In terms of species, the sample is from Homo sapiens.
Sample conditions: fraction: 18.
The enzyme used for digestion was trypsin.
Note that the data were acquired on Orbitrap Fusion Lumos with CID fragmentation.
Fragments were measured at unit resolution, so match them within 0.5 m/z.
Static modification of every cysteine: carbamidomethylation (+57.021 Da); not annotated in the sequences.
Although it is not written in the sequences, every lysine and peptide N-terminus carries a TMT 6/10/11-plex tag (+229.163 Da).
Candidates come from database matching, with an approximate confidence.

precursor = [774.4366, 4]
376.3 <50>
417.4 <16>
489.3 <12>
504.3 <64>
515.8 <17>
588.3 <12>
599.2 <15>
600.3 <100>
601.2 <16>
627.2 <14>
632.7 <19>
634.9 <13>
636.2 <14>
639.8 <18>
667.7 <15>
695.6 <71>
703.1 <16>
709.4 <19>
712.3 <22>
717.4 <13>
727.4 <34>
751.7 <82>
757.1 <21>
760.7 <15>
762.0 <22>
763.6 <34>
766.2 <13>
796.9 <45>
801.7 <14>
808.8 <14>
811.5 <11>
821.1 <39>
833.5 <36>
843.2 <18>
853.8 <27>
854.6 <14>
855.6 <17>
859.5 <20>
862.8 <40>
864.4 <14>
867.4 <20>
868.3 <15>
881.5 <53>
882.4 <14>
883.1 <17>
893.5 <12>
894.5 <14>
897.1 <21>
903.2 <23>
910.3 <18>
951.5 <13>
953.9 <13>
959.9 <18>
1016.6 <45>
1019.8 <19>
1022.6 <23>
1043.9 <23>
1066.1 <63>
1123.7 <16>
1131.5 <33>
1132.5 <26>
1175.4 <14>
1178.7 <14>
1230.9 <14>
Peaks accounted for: 376.3 -> y1; 417.4 -> y5 2+; 504.3 -> y2; 600.3 -> b4; 601.2 -> b4 M+1; 695.6 -> y10 2+; 796.9 -> b14 2+; 808.8 -> y12 2+; 833.5 -> y5; 853.8 -> b15 2+; 881.5 -> b7; 882.4 -> b7 M+1; 897.1 -> b16 2+; 1066.1 -> b19-H2O 2+; 1131.5 -> b20 2+; 1175.4 -> b21 2+; 1178.7 -> b10
ID: EGLAPPSPSLVSDLLSELNISEIQK
Est. probability: 0.90
Modifications: only the fixed ones | Calculated monoisotopic mass: 3093.7215 Da | Error: -1.4 ppm | Protein: Protein bicaudal D homolog 2 (BICD2, Q8TD16) | Taxon: Homo sapiens | Measured neutral mass: 3093.717 Da